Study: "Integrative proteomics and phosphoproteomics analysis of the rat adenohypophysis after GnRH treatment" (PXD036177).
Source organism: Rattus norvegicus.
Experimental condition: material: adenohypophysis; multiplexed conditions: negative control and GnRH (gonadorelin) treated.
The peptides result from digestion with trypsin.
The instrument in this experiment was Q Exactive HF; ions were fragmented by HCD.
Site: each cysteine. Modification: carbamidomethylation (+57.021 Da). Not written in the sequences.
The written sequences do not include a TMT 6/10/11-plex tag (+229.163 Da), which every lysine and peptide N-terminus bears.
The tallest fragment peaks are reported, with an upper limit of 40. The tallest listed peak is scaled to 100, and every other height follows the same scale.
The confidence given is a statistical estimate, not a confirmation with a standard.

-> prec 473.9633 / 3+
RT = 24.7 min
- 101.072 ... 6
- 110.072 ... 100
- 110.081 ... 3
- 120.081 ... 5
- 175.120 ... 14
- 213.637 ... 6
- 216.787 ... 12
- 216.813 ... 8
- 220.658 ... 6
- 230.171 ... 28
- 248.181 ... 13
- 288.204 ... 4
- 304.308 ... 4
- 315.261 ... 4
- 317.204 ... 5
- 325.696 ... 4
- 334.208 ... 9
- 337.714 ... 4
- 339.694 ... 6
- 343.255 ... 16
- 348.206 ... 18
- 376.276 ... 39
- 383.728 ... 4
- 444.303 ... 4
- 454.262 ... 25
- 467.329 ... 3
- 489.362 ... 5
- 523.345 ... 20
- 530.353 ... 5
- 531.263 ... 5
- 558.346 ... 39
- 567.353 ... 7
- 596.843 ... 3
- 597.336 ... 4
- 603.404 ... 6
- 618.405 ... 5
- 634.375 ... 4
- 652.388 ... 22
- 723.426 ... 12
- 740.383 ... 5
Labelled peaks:
m/z 376.28: y1
m/z 489.36: y2
m/z 618.41: y3
m/z 343.26: b1
m/z 337.71: b4++
m/z 315.26: a1
m/z 101.07: immonium Q
m/z 110.07: immonium H
m/z 230.17: intact tag
Peptide matches:
  LPPHQELK (near certain, 99%)
Modifications: only the fixed ones | Chemical formula: C60[13C]8H112N14[15N]2O16 | Monoisotopic mass: 1418.8651 Da | Mass error: +2.1 ppm | Explained intensity: 42% | Backbone bonds with an ion: 5 of 7 | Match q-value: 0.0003 | Measured neutral mass: 1418.868 Da | Stretches of unproven order: P2-H4